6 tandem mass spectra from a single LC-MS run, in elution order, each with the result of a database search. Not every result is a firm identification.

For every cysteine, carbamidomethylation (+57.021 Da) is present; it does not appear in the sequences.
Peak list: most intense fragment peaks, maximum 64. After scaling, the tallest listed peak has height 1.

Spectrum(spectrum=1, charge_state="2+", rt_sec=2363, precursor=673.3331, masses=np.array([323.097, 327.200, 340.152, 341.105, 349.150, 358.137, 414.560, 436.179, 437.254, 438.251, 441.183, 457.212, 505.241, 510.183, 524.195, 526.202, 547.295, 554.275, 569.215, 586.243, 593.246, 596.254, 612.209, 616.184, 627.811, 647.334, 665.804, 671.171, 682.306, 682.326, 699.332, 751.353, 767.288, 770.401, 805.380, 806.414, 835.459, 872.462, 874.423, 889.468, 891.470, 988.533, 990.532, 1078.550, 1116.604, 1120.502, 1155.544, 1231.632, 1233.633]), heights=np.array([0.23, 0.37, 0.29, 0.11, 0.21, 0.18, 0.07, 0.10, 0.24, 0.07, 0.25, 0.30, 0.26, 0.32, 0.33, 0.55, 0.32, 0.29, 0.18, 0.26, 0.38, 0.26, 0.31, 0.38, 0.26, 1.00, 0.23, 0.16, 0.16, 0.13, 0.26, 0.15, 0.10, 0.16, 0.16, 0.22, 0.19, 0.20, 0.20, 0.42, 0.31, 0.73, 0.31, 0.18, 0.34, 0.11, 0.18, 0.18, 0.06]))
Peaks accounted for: 647.33 -> y6; 889.47 -> y8; 988.53 -> y9; 1116.60 -> y10; 1231.63 -> y11; 358.14 -> b3; 457.21 -> b4; 586.24 -> b5; 699.33 -> b6; 341.11 -> b3-NH3; 569.22 -> b5-NH3; 682.31 -> b6-NH3
Candidate sequences: {"NN[Deamidated]QVELTDNGIK": 0.70, "N[Deamidated]NQVELTDNGIK": 0.25, "NNQ[Deamidated]VELTDNGIK": 0.05}
The doubt is over which residue is modified.
Neutral mass: 1344.652 Da

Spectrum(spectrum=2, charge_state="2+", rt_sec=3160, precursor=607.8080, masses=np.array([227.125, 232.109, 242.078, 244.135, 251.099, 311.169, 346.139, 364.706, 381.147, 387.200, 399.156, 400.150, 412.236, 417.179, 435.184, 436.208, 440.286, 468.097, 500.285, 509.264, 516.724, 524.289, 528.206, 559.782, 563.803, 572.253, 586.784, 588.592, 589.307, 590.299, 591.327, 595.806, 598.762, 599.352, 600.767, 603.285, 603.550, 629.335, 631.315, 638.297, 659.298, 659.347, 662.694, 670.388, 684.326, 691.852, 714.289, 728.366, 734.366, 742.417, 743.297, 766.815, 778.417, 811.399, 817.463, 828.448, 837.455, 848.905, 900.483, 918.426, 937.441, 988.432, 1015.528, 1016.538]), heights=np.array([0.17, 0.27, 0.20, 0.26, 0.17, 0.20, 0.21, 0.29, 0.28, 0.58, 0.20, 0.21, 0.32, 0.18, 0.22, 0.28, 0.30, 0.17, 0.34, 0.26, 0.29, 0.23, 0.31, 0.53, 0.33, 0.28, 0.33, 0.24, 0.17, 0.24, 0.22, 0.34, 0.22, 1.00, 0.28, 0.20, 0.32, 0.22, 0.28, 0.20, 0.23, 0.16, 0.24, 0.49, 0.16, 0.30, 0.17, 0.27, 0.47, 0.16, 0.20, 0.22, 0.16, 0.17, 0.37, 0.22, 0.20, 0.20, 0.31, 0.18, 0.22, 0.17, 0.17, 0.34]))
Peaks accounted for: 387.20 -> y3; 500.29 -> y4; 599.35 -> y5; 670.39 -> y6; 817.46 -> y7; 900.48 -> y8; 1015.53 -> y9; 381.15 -> b4-NH3; 528.21 -> b5-NH3; 811.40 -> b8-NH3; 346.14 -> DT[Dehydrated]F internal; 417.18 -> DT[Dehydrated]FA internal
Candidate sequences: {"AQDT[Dehydrated]FAVIPDR": 0.80, "AQD[Dehydrated]TFAVIPDR": 0.05}
The doubt is over which residue is modified.
Neutral mass: 1213.601 Da

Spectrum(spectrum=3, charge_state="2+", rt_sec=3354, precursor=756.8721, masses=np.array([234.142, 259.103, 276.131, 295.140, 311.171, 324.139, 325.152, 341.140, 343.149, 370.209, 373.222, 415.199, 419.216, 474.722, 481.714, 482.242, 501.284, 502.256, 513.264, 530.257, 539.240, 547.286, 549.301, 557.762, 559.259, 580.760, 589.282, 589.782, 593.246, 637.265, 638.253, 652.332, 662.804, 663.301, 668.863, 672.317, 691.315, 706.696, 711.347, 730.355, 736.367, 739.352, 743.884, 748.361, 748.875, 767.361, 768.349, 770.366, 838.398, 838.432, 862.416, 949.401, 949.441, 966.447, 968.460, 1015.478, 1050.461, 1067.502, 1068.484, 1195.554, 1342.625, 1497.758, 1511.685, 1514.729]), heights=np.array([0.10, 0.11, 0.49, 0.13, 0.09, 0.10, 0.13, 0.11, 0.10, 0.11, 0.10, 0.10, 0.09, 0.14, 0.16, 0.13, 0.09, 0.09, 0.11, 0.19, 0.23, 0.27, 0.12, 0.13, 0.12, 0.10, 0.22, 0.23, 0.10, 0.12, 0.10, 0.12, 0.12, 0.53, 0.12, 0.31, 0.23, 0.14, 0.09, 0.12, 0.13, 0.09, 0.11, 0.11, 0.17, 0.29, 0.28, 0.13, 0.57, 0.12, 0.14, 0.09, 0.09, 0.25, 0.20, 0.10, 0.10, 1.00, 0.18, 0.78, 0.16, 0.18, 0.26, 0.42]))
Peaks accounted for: 539.24 -> y4; 652.33 -> y5; 767.36 -> y6; 838.40 -> y7; 966.45 -> y8; 1067.50 -> y9; 1195.55 -> y10; 1342.63 -> y11; 547.29 -> b5; 949.44 -> y8-NH3; 474.72 -> y8-H2O^2; 1050.46 -> y9-NH3; 589.28 -> y10-H2O^2; 662.80 -> y11-H2O^2; 663.30 -> y11-NH3^2; 530.26 -> b5-NH3; 748.36 -> p-NH3^2; 276.13 -> FQ internal; 589.78 -> y10-H2O^2+i
Candidate sequences: {"GIFQTQADIDNYK": 0.99}
Chemical formula: C67H101N17O23
Monoisotopic mass: 1511.7256 Da
Intensity explained: 49%
Neutral mass: 1511.730 Da
Residues the ladder does not order: G1-I2, D10-K13

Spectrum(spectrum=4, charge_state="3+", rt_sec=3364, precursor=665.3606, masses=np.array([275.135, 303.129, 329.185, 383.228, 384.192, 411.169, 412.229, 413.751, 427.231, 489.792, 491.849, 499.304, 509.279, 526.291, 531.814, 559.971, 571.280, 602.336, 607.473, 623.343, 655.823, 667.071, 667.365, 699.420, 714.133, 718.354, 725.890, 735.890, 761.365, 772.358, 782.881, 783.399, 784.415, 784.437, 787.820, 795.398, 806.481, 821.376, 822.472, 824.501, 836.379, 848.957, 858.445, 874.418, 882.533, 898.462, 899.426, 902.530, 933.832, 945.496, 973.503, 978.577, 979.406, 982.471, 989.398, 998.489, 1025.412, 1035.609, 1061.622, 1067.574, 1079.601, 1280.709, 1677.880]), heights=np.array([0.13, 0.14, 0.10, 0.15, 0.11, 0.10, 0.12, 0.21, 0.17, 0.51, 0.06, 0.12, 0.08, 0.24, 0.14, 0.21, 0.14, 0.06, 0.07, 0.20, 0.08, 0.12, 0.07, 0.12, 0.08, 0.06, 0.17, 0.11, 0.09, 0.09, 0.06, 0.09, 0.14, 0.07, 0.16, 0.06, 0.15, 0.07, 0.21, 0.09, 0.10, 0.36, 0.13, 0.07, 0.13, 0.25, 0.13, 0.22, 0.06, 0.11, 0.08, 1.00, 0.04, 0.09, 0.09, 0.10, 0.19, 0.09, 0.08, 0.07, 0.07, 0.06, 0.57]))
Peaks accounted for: 824.50 -> y8; 978.58 -> y10; 489.79 -> y10^2; 1079.60 -> y11; 1280.71 -> y13; 784.42 -> y16^2; 427.23 -> b5; 526.29 -> b6; 806.48 -> y8-H2O; 1061.62 -> y11-H2O; 725.89 -> y15-H2O^2; 1677.88 -> y17-H2O; 509.28 -> b6-NH3; 783.40 -> b9-H2O; 998.49 -> b11-H2O; 303.13 -> SNT internal; 329.19 -> QVT internal
Candidate sequences: {"AAGVQVTSSNTPGGT[Dehydrated]PSVIIR": 0.30, "AAGVQVTSSNTPGGTPS[Dehydrated]VIIR": 0.05}
The doubt is over which residue is modified.
Neutral mass: 1993.060 Da

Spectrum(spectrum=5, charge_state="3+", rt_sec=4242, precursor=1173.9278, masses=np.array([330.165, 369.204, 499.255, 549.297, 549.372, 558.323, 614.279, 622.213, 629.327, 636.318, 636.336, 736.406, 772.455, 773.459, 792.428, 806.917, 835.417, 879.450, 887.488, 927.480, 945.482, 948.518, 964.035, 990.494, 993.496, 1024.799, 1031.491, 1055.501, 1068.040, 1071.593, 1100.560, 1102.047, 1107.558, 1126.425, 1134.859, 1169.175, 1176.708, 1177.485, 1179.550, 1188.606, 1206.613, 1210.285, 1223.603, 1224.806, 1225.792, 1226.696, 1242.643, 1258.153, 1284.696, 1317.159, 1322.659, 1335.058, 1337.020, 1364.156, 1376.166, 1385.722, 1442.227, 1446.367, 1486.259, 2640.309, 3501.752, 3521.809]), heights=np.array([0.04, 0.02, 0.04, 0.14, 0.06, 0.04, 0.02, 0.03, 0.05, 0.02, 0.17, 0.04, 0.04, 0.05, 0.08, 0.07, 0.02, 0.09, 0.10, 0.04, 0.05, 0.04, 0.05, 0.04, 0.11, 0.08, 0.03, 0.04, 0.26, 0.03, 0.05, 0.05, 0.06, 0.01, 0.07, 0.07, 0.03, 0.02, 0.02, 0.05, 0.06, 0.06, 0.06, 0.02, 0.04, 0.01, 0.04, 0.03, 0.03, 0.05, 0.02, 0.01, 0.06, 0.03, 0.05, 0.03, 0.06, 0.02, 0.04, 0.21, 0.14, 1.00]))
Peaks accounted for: 549.30 -> y5; 636.34 -> y6; 792.43 -> y8; 879.45 -> y9; 1206.61 -> y12; 1068.04 -> y20^2; 1317.16 -> y25^2; 1107.56 -> y32^3; 558.32 -> b6; 772.46 -> b8; 887.49 -> b9; 1071.59 -> b11; 1284.70 -> b13; 1385.72 -> b14; 927.48 -> b18^2; 1100.56 -> b21^2; 1486.26 -> b29^2; 990.49 -> y10-NH3; 1188.61 -> y12-H2O; 330.17 -> TID internal; 499.26 -> PSNVT internal
Candidate sequences: {"AKATSVTIDPSNVTPEQ[Deamidated]LAQFNQAQSGVSSSLSR": 0.65, "AKATSVTIDPSNVTPEQLAQ[Deamidated]FNQAQSGVSSSLSR": 0.05}
The doubt is over which residue is modified.
Neutral mass: 3518.762 Da

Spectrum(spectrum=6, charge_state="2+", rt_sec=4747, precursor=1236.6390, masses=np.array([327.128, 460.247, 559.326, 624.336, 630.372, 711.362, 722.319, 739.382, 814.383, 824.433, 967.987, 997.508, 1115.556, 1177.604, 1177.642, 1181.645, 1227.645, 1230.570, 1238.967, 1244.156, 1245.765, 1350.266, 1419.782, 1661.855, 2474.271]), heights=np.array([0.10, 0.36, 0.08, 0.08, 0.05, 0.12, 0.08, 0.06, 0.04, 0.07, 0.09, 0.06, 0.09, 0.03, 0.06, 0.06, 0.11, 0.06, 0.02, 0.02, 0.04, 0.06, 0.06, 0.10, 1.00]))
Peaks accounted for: 460.25 -> y4; 1177.60 -> y11; 327.13 -> b3; 624.34 -> b6; 711.36 -> b7; 997.51 -> b10; 1661.86 -> b17-H2O; 1227.65 -> p-H2O^2
Candidate sequences: {"DPNIALSTGQGLQGVDIYGLPSTR": 0.90}
Chemical formula: C107H174N30O37
Monoisotopic mass: 2471.2656 Da
Intensity explained: 33%
Neutral mass: 2471.263 Da
Residues the ladder does not order: D1-N3, I4-L6, T8-Q10, G11-Q13, G14-L20, P21-R24

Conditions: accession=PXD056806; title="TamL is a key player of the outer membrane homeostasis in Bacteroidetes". The sample was sourced from Flavobacterium johnsoniae. Sample details: medium: CYE medium. The sample was digested using trypsin. Mass spectrometer used: timsTOF Pro.